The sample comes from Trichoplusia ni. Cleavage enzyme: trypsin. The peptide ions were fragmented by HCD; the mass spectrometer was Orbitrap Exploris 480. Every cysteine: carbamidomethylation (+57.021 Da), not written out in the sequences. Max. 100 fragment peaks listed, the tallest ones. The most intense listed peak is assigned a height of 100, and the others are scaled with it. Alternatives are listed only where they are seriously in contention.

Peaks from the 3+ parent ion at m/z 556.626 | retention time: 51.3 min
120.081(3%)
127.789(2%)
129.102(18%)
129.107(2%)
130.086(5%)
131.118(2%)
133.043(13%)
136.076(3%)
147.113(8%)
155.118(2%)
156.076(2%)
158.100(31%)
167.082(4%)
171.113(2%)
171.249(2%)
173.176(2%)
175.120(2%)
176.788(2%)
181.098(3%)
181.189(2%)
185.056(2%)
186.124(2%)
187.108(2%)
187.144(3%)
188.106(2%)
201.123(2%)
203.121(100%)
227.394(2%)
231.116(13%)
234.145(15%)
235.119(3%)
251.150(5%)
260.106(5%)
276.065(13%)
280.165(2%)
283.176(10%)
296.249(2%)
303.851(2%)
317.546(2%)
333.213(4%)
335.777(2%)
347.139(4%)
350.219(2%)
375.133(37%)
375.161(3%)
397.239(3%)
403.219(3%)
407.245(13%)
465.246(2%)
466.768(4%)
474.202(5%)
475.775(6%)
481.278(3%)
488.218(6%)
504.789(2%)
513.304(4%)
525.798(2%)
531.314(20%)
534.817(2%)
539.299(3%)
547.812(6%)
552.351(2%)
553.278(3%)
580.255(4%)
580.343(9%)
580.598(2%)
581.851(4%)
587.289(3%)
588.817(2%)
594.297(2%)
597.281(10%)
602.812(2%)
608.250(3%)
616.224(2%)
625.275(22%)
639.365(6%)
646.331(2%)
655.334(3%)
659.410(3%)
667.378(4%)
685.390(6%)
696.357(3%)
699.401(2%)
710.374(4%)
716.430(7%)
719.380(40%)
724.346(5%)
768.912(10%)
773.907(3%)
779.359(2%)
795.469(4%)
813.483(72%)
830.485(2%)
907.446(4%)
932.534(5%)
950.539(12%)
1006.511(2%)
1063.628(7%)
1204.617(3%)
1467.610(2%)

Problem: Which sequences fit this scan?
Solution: MVCDVLHPGKPTVSK
Conf.: 99%

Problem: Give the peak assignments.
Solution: 147.113 y1; 234.145 y2; 333.213 y3; 531.314 y5; 659.410 y6; 716.430 y7; 813.483 y8; 407.245 y8²⁺; 950.539 y9; 475.775 y9²⁺; 1063.628 y10; 581.851 y11²⁺; 639.365 y12²⁺; 719.380 y13²⁺; 768.912 y14²⁺; 231.116 b2; 129.102 y1-H2O; 130.086 y1-NH3; 513.304 y5-H2O; 699.401 y7-NH3; 795.469 y8-H2O; 932.534 y9-H2O; 466.768 y9-H2O²⁺; 710.374 y13-H2O²⁺; 203.121 a2; 186.124 GK internal; 187.108 VS internal; 201.123 TV internal; 235.119 HP internal; 251.150 LH internal; 260.106 VC internal; 276.065 CD internal; 283.176 PGK internal; 350.219 VLH internal; 375.133 VCD internal; 465.246 DVLH internal; 474.202 VCDV internal; 481.278 PGKPT internal; 488.218 CDVL internal; 580.343 PGKPTV internal; 133.043 immonium C(cam)

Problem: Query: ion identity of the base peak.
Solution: m/z 203.121 is due to a2, that is, the first 2 residues (MV), charge 1+, minus CO.

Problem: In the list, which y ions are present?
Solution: y1, y2, y3, y5, y6, y7, y8, y9, y10, y11, y12, y13 and y14.

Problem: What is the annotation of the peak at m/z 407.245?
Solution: Identity of m/z 407.245: y8²⁺ - the last 8 residues (PGKPTVSK), charge 2+.